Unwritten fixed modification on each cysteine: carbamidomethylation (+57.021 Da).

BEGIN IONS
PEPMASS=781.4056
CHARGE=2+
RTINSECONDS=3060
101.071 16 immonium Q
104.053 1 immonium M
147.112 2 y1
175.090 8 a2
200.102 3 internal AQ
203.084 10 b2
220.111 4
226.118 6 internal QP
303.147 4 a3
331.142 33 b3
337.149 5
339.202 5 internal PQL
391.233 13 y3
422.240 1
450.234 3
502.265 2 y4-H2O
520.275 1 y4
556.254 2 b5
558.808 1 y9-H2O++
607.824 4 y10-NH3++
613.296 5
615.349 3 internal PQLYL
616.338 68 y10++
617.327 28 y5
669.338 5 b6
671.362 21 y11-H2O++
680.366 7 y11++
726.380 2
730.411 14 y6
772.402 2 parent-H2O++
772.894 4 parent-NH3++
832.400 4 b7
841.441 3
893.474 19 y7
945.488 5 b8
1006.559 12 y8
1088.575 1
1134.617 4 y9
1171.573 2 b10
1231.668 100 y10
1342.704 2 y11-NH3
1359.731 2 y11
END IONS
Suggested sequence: MAQPQLYLPEPFK (very strong)
Calculated mass: 1560.8010 Da; Precursor error: -2.8 ppm; Residues the ladder does not order: M1-A2, P11-F12

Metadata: Sample details: run type: standard. MS/MS fragmentation: HCD. No biological sample was used; the peptides were synthesised.